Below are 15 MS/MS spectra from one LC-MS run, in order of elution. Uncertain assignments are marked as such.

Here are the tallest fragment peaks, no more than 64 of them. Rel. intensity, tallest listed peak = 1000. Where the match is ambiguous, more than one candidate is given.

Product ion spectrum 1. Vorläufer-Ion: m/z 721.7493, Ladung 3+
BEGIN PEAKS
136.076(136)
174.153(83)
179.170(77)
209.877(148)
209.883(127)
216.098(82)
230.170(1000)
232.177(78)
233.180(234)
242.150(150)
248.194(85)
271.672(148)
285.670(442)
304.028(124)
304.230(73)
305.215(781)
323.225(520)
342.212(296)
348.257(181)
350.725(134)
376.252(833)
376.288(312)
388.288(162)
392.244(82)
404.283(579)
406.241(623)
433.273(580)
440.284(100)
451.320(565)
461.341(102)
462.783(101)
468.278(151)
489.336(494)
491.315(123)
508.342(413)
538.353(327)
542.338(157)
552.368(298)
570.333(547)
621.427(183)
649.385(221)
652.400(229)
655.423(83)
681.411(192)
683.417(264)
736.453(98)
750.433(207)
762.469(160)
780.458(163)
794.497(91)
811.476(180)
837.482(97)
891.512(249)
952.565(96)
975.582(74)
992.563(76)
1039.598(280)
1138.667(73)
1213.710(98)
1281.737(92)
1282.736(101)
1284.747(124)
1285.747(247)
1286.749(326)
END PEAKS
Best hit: (+304.21)-QHLQIQSSQADLGK(+304.21) as its M+2 isotope (confident)
Mods: a TMTpro tag on the N-terminus and a TMTpro tag on K14; Intensity explained: 36%; Bond coverage: 10 of 13; Precursor neutral mass: 2162.226 Da (M+2 peak); Residues whose order the peaks leave open: Q6-S8, Q9-A10
Annotation: 451.320: y1; 508.342: y2; 621.427: y3; 736.453: y4; 468.278: y6^2; 433.273: b1; 570.333: b2; 285.670: b2^2; 683.417: b3; 342.212: b3^2; 811.476: b4; 406.241: b4^2; 462.783: b5^2; 491.315: y2-NH3; 542.338: a2; 655.423: a3; 305.215: cleaved tag

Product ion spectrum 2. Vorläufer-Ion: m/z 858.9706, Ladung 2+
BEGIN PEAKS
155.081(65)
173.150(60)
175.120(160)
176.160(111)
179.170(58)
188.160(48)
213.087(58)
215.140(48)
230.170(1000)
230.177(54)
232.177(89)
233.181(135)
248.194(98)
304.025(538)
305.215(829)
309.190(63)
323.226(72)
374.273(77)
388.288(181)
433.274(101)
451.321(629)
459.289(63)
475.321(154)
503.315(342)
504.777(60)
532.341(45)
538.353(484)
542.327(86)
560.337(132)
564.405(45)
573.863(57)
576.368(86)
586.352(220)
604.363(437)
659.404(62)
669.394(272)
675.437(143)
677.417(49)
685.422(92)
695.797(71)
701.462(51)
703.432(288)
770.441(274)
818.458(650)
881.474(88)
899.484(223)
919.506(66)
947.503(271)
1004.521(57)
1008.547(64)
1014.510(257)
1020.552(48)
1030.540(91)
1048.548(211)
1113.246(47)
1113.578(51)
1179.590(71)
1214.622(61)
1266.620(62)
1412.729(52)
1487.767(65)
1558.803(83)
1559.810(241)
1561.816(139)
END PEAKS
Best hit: (+304.21)-PTTVDETMSK(+304.21) (confident)
Mods: a TMTpro tag on the N-terminus and a TMTpro tag on K10; Error: +0.3 ppm; Intensity explained: 60%; Bond coverage: 8 of 9; Precursor neutral mass: 1715.927 Da; Residues whose order the peaks leave open: P1-T2
Annotation: 451.321: y1; 538.353: y2; 669.394: y3; 770.441: y4; 899.484: y5; 1014.510: y6; 1113.578: y7; 1214.622: y8; 503.315: b2; 604.363: b3; 703.432: b4; 818.458: b5; 947.503: b6; 1048.548: b7; 1179.590: b8; 1266.620: b9; 881.474: y5-H2O; 586.352: b3-H2O; 685.422: b4-H2O; 1030.540: b7-H2O; 374.273: a1; 475.321: a2; 576.368: a3; 675.437: a4; 919.506: a6; 1020.552: a7; 305.215: cleaved tag

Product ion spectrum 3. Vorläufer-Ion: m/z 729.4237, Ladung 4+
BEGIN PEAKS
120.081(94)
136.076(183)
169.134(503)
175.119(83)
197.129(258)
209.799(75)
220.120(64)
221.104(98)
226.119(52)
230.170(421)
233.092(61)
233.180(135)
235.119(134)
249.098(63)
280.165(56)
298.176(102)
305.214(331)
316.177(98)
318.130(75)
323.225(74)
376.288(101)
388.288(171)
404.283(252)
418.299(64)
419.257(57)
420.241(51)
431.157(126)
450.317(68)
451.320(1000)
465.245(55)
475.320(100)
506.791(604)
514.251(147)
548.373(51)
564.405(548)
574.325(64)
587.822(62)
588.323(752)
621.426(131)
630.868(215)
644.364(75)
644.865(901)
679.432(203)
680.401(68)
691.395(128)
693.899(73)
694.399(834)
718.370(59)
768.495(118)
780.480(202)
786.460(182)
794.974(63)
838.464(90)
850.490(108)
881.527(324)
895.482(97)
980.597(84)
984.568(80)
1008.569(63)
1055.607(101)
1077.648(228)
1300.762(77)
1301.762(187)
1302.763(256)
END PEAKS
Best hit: (+304.21)-C(+57.02)K(+304.21)DYIVALQHPVTTDIK(+304.21) as its M+1 isotope (confident)
Mods: a TMTpro tag on the N-terminus, carbamidomethylation on C1, a TMTpro tag on K2 and a TMTpro tag on K17; Intensity explained: 65%; Bond coverage: 14 of 16; Precursor neutral mass: 2913.666 Da (M+1 peak); Residues whose order the peaks leave open: K2-D3, A7-L8
Annotation: 451.320: y1; 564.405: y2; 679.432: y3; 780.480: y4; 881.527: y5; 980.597: y6; 1077.648: y7; 465.245: b1; 506.791: b3^2; 588.323: b4^2; 644.865: b5^2; 694.399: b6^2; 786.460: b8^2; 850.490: b9^2; 1008.569: b12-NH3^2; 169.134: int(PV-CO); 197.129: int(PV); 235.119: int(HP); 280.165: int(PVT-H2O); 298.176: int(PVT); 318.130: int(TTD); 514.251: int(PVTTD); 136.076: immonium Y; 305.214: cleaved tag

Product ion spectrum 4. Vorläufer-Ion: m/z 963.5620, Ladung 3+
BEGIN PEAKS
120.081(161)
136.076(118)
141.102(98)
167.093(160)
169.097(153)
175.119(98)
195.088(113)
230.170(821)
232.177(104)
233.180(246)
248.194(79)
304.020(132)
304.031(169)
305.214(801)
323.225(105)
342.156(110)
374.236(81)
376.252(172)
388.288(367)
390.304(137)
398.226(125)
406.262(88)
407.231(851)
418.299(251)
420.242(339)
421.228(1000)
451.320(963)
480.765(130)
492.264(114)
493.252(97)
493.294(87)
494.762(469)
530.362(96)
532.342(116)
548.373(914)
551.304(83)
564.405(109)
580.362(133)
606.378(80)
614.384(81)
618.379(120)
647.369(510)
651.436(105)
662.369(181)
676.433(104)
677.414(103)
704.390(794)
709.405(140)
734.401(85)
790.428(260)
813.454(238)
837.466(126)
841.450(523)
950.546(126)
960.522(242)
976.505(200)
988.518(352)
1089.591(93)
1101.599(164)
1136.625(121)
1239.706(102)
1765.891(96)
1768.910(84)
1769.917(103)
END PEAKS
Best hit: (+304.21)-LNDGHFIPALGFGTYK(+304.21)PK(+304.21) as its M+1 isotope (confident)
Mods: a TMTpro tag on the N-terminus, a TMTpro tag on K16 and a TMTpro tag on K18; Intensity explained: 56%; Bond coverage: 9 of 17; Precursor neutral mass: 2887.664 Da (M+1 peak); Residues whose order the peaks leave open: P8-K16
Annotation: 451.320: y1; 548.373: y2; 418.299: b1; 532.342: b2; 647.369: b3; 704.390: b4; 841.450: b5; 421.228: b5^2; 988.518: b6; 494.762: b6^2; 1101.599: b7; 551.304: b7^2; 530.362: y2-H2O; 614.384: y5-NH3^2; 390.304: a1; 813.454: a5; 960.522: a6; 141.102: int(PA-CO); 167.093: int(GH-CO); 169.097: int(PA); 195.088: int(GH); 342.156: int(GHF); 120.081: immonium F; 136.076: immonium Y; 305.214: cleaved tag

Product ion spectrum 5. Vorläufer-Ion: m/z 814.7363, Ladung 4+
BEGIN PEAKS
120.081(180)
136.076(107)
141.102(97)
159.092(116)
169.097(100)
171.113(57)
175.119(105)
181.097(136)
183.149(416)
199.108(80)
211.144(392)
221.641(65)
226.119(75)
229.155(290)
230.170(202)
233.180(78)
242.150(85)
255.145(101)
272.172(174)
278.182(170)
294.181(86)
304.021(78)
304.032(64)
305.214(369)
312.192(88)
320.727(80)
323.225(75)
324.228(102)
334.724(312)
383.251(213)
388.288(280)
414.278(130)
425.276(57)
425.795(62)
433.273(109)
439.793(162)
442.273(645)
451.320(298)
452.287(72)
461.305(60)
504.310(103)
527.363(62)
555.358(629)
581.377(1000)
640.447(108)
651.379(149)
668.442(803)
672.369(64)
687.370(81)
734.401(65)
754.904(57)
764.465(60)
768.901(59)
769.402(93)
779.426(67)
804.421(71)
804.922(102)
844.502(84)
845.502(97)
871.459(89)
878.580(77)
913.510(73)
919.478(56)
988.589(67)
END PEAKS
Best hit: (+304.21)-HLLPLIQC(+57.02)PTLIVHGEK(+304.21)DPLVPR as its M+2 isotope (probable)
Mods: a TMTpro tag on the N-terminus, carbamidomethylation on C8 and a TMTpro tag on K17; Intensity explained: 64%; Bond coverage: 8 of 22; Precursor neutral mass: 3254.916 Da (M+2 peak); Residues whose order the peaks leave open: I6-D18, P19-V21
Annotation: 175.119: y1; 272.172: y2; 581.377: y5; 442.273: b1; 221.641: b1^2; 555.358: b2; 278.182: b2^2; 668.442: b3; 334.724: b3^2; 383.251: b4^2; 878.580: b5; 439.793: b5^2; 255.145: y2-NH3; 414.278: a1; 527.363: a2; 640.447: a3; 171.113: int(PT-CO); 181.097: int(PT-H2O); 183.149: int(LP-CO); 199.108: int(PT); 211.144: int(LP); 242.150: int(IQ); 294.181: int(PTL-H2O); 312.192: int(PTL); 324.228: int(LLP); 425.276: int(PTLI); 452.287: int(PLIQ); 734.401: int(GEK(+304.21)D); 305.214: cleaved tag

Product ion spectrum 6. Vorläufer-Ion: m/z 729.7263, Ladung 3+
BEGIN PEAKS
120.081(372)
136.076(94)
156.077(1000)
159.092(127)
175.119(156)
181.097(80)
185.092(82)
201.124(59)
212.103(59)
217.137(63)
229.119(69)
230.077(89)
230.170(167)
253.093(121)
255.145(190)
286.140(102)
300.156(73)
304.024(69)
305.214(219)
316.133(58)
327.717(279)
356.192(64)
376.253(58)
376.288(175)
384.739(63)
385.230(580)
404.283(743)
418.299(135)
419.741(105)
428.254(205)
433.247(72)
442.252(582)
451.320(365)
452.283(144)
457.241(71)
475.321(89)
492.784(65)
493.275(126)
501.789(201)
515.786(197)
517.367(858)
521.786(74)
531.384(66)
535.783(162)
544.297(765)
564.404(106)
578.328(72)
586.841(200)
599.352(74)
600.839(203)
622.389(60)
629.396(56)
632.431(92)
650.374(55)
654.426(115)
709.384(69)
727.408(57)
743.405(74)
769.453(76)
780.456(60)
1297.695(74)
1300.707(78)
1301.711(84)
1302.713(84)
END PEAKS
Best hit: unassigned
Precursor neutral mass: 2186.157 Da

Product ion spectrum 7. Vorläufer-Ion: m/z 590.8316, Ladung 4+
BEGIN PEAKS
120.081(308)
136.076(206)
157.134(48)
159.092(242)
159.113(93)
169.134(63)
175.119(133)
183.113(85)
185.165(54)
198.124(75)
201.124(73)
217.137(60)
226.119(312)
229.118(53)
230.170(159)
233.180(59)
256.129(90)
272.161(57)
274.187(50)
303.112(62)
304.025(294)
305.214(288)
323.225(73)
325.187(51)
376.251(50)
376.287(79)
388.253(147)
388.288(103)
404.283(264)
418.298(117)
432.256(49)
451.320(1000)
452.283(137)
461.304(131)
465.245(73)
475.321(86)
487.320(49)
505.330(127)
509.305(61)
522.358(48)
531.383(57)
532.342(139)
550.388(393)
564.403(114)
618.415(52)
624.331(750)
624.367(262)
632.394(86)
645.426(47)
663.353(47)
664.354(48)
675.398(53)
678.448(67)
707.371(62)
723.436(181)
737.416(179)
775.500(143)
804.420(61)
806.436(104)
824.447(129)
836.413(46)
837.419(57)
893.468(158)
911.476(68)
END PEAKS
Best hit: (+304.21)-FGDLSSVSAIMGNPQVK(+304.21) as its M+2 isotope (confident)
Mods: a TMTpro tag on the N-terminus and a TMTpro tag on K17; Intensity explained: 53%; Bond coverage: 10 of 16; Precursor neutral mass: 2359.297 Da (M+2 peak); Residues whose order the peaks leave open: V7-N13
Annotation: 451.320: y1; 550.388: y2; 678.448: y3; 775.500: y4; 388.253: y4^2; 452.283: b1; 509.305: b2; 624.331: b3; 737.416: b4; 824.447: b5; 911.476: b6; 806.436: b5-H2O; 893.468: b6-H2O; 183.113: int(LS-H2O); 198.124: int(PQ-CO); 201.124: int(LS); 226.119: int(PQ); 229.118: int(DL); 272.161: int(SAI); 303.112: int(MGN); 325.187: int(PQV); 120.081: immonium F; 305.214: cleaved tag

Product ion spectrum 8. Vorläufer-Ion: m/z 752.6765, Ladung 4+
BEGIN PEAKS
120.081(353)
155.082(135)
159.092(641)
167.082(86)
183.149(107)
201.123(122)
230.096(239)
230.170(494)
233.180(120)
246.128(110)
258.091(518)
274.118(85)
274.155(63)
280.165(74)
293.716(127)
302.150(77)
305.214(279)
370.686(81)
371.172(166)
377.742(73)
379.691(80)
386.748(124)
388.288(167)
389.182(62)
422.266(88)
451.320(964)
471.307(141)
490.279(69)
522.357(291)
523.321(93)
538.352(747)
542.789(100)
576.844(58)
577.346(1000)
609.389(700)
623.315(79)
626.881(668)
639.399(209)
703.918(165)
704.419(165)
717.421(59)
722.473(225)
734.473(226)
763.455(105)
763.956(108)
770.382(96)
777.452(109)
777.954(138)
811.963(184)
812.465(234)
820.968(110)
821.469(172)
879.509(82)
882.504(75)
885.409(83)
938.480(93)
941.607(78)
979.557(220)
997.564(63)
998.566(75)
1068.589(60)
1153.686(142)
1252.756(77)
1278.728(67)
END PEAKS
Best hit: (+304.21)-GK(+304.21)FPDVPGFSWVTPC(+57.02)ISAK(+304.21) as its M+2 isotope (confident)
Mods: a TMTpro tag on the N-terminus, a TMTpro tag on K2, carbamidomethylation on C15 and a TMTpro tag on K19; Intensity explained: 67%; Bond coverage: 12 of 18; Precursor neutral mass: 3006.677 Da (M+2 peak); Residues whose order the peaks leave open: G1-F3, P4-D5, P7-G8, W11-T13
Annotation: 451.320: y1; 522.357: y2; 609.389: y3; 722.473: y4; 882.504: y5; 979.557: y6; 490.279: y6^2; 941.607: b3; 471.307: b3^2; 1153.686: b5; 577.346: b5^2; 1252.756: b6; 626.881: b6^2; 703.918: b8^2; 777.452: b9^2; 820.968: b10^2; 811.963: b10-H2O^2; 155.082: int(PG); 201.123: int(VT); 230.096: int(PC(+57.02)-CO); 258.091: int(PC(+57.02)); 274.118: int(SW); 302.150: int(PGF); 371.172: int(PC(+57.02)I); 389.182: int(PGFS); 120.081: immonium F; 159.092: immonium W; 305.214: cleaved tag; 704.419: b8^2 13C; 777.954: b9^2 13C; 812.465: b10-H2O^2 13C; 821.469: b10^2 13C

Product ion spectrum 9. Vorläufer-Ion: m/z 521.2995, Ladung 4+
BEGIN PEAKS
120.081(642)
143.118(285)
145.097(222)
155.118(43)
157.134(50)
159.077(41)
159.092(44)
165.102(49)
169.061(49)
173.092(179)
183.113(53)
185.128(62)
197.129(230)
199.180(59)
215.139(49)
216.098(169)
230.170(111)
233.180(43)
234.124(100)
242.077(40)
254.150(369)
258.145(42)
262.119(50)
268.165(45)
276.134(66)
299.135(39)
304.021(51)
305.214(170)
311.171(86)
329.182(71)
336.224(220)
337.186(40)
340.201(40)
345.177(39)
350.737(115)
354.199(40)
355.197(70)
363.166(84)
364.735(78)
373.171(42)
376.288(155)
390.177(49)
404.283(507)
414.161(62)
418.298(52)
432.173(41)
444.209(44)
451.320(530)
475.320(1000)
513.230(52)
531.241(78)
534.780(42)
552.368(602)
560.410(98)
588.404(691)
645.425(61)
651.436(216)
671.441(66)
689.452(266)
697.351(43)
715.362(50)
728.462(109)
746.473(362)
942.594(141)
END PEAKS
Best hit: TAVDSGIALLTNFQVTK(+304.21) (probable)
Mods: a TMTpro tag on K17; Error: -0.2 ppm; Intensity explained: 37%; Bond coverage: 6 of 16; Precursor neutral mass: 2081.169 Da; Residues whose order the peaks leave open: T1-A2, V3-G6, I7-A8, L9-Q14
Annotation: 451.320: y1; 552.368: y2; 651.436: y3; 173.092: b2; 531.241: b6; 715.362: b8; 254.150: b3-H2O; 513.230: b6-H2O; 697.351: b8-H2O; 145.097: a2; 258.145: int(SGI); 311.171: int(LTN-H2O); 329.182: int(LTN); 363.166: int(TNF); 373.171: int(AVDS); 390.177: int(NFQ); 120.081: immonium F; 305.214: cleaved tag

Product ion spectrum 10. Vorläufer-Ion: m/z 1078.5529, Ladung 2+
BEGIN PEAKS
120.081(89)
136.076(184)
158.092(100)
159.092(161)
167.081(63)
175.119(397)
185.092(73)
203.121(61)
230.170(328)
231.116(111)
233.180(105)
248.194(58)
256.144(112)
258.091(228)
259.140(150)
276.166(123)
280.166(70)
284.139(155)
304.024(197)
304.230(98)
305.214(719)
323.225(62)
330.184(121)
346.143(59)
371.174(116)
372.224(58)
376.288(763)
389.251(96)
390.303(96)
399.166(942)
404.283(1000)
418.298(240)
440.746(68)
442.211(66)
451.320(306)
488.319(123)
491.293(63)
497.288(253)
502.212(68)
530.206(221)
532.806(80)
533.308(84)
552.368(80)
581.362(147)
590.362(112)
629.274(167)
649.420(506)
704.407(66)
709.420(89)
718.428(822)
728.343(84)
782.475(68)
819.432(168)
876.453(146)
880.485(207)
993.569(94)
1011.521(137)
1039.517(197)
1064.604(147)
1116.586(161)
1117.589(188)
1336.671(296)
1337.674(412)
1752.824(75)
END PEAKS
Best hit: (+304.21)-VWNDGYPWDMVVITR as its M+1 isotope (confident)
Mods: a TMTpro tag on the N-terminus; Intensity explained: 64%; Bond coverage: 11 of 14; Precursor neutral mass: 2155.091 Da (M+1 peak); Residues whose order the peaks leave open: P7-D9, M10-V11
Annotation: 175.119: y1; 276.166: y2; 389.251: y3; 488.319: y4; 718.428: y6; 1116.586: y9; 1336.671: y11; 404.283: b1; 590.362: b2; 704.407: b3; 819.432: b4; 876.453: b5; 1039.517: b6; 158.092: y1-NH3; 259.140: y2-NH3; 372.224: y3-NH3; 376.288: a1; 1011.521: a6; 330.184: int(MVV); 346.143: int(DMV); 399.166: int(PWD); 530.206: int(PWDM); 629.274: int(PWDMV); 728.343: int(PWDMVV); 136.076: immonium Y; 159.092: immonium W; 305.214: cleaved tag; 1117.589: y9 13C; 1337.674: y11 13C

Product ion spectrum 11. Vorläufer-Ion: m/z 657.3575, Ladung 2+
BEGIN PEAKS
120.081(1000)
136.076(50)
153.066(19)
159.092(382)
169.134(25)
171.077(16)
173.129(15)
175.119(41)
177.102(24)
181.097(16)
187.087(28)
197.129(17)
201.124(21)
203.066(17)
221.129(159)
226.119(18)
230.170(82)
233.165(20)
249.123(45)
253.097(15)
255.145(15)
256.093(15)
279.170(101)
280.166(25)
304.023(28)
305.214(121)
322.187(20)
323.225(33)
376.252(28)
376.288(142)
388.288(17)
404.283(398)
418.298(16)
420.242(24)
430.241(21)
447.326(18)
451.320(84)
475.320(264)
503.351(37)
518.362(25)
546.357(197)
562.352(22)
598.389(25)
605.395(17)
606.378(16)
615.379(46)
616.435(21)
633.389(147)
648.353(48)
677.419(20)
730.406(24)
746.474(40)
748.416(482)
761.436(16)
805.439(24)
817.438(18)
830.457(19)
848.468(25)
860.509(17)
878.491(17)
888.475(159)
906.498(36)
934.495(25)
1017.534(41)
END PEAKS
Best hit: (+304.21)-VAASDWTFL (confident)
Mods: a TMTpro tag on the N-terminus; Error: +1.3 ppm; Intensity explained: 76%; Bond coverage: 7 of 8; Precursor neutral mass: 1312.700 Da; Residues whose order the peaks leave open: F8-L9
Annotation: 279.170: y2; 404.283: b1; 475.320: b2; 546.357: b3; 633.389: b4; 748.416: b5; 934.495: b6; 615.379: b4-H2O; 730.406: b5-H2O; 1017.534: b7-H2O; 376.288: a1; 447.326: a2; 518.362: a3; 605.395: a4; 906.498: a6; 648.353: precursor-H2O^2; 203.066: int(SD); 221.129: int(TF-CO); 249.123: int(TF); 120.081: immonium F; 159.092: immonium W; 305.214: cleaved tag

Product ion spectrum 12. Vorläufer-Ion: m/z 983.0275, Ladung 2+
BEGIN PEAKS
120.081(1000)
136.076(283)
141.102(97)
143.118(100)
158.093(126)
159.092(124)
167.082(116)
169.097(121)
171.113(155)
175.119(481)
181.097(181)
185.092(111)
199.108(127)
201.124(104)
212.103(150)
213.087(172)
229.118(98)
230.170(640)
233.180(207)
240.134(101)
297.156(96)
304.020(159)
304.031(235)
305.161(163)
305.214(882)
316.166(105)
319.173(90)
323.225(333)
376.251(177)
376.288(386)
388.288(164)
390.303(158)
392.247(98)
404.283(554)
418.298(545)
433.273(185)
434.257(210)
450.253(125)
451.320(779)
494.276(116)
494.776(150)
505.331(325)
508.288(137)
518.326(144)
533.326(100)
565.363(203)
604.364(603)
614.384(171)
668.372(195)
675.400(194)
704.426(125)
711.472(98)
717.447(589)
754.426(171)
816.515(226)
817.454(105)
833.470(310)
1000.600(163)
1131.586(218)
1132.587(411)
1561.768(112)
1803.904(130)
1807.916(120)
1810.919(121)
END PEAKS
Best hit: (+304.21)-VNSLDFTEFVSVFR as its M+1 isotope (probable)
Mods: a TMTpro tag on the N-terminus; Intensity explained: 33%; Bond coverage: 6 of 13; Precursor neutral mass: 1964.040 Da (M+1 peak); Residues whose order the peaks leave open: S3-D5, F6-E8, F9-V10, S11-F13
Annotation: 175.119: y1; 508.288: y4; 754.426: y6; 1131.586: y9; 404.283: b1; 518.326: b2; 833.470: b5; 158.093: y1-NH3; 305.161: y2-NH3; 376.288: a1; 120.081: immonium F; 305.214: cleaved tag; 1132.587: y9 13C

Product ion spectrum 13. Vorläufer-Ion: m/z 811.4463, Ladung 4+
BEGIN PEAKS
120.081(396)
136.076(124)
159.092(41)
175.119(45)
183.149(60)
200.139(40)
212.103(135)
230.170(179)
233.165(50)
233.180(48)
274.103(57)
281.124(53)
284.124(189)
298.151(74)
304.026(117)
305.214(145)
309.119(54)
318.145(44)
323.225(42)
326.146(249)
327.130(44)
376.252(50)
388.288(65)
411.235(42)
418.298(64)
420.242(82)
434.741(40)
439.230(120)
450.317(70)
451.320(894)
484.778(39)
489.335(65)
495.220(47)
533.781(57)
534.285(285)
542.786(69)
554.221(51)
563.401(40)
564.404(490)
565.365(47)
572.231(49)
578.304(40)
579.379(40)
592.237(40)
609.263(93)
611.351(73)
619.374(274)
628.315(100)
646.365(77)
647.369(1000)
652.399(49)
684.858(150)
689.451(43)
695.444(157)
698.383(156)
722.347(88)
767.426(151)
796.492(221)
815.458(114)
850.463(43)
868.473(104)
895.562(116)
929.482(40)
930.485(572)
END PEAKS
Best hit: (+304.21)-DGGIPADP(+15.99)NNIFLSTGASDAIVTMLK(+304.21) as its M+1 isotope (possible); alternatively (+304.21)-DGGIPADPNNIFLSTGASDAIVTM(+15.99)LK(+304.21) as its M+1 isotope (unlikely)
The fragments leave the site open.
Precursor neutral mass: 3241.756 Da (M+1 peak)
Annotation, assuming the first: 451.320: y1; 564.404: y2; 695.444: y3; 796.492: y4; 895.562: y5; 420.242: b1; 534.285: b3; 647.369: b4; 815.458: b6; 930.485: b7; 619.374: a4; 274.103: int(ASD); 284.124: int(PAD); 120.081: immonium F; 305.214: cleaved tag

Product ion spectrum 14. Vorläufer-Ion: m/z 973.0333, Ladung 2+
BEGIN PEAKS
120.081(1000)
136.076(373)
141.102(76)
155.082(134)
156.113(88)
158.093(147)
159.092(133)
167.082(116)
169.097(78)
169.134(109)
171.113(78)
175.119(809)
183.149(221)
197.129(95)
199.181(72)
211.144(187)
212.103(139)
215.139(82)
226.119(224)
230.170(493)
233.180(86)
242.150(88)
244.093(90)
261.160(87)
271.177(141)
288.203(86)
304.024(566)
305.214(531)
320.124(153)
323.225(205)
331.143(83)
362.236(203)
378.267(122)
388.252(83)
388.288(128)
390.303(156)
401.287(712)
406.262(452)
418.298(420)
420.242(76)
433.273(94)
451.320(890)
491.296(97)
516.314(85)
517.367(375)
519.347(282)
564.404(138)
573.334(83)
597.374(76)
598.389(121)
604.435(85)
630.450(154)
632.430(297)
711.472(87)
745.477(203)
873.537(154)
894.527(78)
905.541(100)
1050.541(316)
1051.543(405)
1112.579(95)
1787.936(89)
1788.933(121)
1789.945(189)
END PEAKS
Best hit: (+304.21)-TLLFDC(+57.02)GLFGDILR as its M+1 isotope (confident)
Mods: a TMTpro tag on the N-terminus and carbamidomethylation on C6; Intensity explained: 43%; Bond coverage: 9 of 13; Precursor neutral mass: 1944.052 Da (M+1 peak); Residues whose order the peaks leave open: F4-D5, C6-F9
Annotation: 175.119: y1; 288.203: y2; 401.287: y3; 516.314: y4; 573.334: y5; 1050.541: y9; 406.262: b1; 519.347: b2; 632.430: b3; 894.527: b5; 158.093: y1-NH3; 271.177: y2-NH3; 378.267: a1; 604.435: a3; 320.124: int(FGD); 331.143: int(C(+57.02)GL); 120.081: immonium F; 305.214: cleaved tag; 1051.543: y9 13C

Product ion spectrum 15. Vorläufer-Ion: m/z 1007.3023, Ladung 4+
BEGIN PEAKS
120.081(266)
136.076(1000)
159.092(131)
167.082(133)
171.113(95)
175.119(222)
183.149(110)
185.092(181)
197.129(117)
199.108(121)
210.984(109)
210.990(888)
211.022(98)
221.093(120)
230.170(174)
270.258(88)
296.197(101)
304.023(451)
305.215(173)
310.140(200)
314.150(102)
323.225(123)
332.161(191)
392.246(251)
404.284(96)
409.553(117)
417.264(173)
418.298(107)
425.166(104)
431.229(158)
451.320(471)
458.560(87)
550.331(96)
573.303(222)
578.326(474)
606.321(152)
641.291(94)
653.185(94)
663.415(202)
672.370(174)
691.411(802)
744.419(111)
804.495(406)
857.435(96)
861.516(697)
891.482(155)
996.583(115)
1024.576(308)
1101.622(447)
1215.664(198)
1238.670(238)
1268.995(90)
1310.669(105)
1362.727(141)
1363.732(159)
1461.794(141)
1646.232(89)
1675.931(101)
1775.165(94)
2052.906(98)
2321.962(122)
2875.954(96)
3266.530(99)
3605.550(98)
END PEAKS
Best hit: (+304.21)-SWLLGYVDPTEPSFVAAVLTIVFNPLFWNVVAR as its M+1 isotope (probable)
Mods: a TMTpro tag on the N-terminus; Intensity explained: 61%; Bond coverage: 15 of 32; Precursor neutral mass: 4025.180 Da (M+1 peak); Residues whose order the peaks leave open: V7-D8, P9-L19, T20-I21, P25-L26, W28-A32
Annotation: 175.119: y1; 744.419: y6; 891.482: y7; 1101.622: y9; 1215.664: y10; 1362.727: y11; 1461.794: y12; 1675.931: y14; 392.246: b1; 578.326: b2; 691.411: b3; 804.495: b4; 861.516: b5; 1024.576: b6; 1238.670: b8; 550.331: a2; 663.415: a3; 996.583: a6; 167.082: int(PS-H2O); 171.113: int(LG); 185.092: int(PS); 199.108: int(PT); 221.093: int(GY); 314.150: int(PSF-H2O); 332.161: int(PSF); 431.229: int(PSFV); 573.303: int(PSFVAA); 120.081: immonium F; 136.076: immonium Y; 159.092: immonium W; 305.215: cleaved tag; 1363.732: y11 13C

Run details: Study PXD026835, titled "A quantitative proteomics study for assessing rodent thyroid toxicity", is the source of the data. The sample originates from Rattus norvegicus. Recorded for this sample: strain: Wistar (RjHan:WI), male; material: liver; fraction: 1. The proteins underwent trypsin digestion. Mass spectrometer: Q Exactive HF. Fragmentation method: HCD.